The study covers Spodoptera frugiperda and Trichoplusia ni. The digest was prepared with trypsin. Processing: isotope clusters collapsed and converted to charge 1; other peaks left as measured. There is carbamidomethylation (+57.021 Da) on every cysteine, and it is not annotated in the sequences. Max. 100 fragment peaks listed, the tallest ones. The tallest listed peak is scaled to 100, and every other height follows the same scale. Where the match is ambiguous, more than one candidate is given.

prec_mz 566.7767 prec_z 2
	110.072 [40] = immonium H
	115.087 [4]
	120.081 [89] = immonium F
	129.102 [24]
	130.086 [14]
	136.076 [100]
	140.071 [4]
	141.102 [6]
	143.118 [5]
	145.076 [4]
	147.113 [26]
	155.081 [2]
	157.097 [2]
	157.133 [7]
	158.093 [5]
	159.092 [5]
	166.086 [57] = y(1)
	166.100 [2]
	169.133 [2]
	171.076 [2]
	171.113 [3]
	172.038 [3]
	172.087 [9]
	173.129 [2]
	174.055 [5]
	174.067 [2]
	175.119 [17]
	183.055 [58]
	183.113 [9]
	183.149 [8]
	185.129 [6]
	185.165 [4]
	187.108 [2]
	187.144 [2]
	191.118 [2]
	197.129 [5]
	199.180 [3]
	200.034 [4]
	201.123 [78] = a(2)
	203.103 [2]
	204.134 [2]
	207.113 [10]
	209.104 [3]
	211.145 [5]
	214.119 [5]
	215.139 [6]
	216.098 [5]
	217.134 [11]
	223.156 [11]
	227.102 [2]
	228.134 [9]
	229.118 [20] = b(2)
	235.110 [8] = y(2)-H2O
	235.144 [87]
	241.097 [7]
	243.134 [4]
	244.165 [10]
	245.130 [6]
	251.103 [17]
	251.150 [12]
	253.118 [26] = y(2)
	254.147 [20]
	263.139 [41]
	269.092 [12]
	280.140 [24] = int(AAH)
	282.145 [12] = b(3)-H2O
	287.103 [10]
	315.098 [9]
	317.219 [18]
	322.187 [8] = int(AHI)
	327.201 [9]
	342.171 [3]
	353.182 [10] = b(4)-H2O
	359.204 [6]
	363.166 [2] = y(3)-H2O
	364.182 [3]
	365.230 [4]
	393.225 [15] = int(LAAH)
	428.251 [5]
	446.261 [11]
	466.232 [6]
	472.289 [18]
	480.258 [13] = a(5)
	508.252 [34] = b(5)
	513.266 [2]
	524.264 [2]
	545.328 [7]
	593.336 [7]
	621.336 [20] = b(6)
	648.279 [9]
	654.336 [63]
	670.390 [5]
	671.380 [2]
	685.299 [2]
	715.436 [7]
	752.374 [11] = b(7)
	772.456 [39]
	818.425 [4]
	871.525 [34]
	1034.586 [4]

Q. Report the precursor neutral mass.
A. First m/z − 1.00728, then × 2: 1131.539 Da.

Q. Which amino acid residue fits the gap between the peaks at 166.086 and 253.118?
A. gap=87.032; residue=serine (S); residue mass=87.032

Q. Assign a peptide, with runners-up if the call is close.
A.
1. DLAAHIMQSF - 0.99